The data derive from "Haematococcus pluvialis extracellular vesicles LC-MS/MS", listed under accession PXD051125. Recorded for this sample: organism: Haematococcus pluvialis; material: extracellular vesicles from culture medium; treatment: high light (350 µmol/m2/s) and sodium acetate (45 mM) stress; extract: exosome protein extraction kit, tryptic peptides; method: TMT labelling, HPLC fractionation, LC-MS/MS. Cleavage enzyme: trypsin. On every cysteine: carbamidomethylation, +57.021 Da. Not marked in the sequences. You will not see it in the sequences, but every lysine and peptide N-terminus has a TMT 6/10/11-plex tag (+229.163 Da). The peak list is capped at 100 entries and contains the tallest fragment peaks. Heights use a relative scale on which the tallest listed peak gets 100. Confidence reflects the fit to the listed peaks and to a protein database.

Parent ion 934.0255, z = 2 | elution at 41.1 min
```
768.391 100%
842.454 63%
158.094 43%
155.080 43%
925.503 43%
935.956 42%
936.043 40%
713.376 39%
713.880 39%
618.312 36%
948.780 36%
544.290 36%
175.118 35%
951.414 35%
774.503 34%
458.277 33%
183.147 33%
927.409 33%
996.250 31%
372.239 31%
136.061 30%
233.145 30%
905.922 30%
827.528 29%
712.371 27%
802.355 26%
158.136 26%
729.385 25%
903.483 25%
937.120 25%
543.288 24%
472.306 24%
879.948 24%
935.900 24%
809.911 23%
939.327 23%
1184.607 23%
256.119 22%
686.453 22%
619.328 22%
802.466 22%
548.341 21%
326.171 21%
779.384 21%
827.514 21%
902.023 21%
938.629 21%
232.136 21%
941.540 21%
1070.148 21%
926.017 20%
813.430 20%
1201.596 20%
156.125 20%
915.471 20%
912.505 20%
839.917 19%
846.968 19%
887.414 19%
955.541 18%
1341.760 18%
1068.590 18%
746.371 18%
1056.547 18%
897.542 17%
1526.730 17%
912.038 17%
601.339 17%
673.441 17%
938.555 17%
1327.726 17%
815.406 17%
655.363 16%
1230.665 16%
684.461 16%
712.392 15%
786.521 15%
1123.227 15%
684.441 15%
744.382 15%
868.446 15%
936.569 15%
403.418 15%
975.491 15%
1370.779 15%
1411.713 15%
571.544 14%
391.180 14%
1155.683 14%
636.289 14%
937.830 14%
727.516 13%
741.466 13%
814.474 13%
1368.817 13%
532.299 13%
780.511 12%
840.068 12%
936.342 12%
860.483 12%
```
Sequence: DIILGAEITPPSQQR
Confidence: probable
Also possible: none
Calculated mass: 1866.0414 Da
Bond coverage: 7 of 14
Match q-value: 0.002
Observed mass: 1866.036 Da
Peak assignments: 175.118: y1, 712.371: y6, 813.430: y7, 458.277: b2, 684.441: b4, 741.466: b5, 941.540: b7, 1155.683: b9, 158.094: y1-NH3, 925.503: parent-NH3++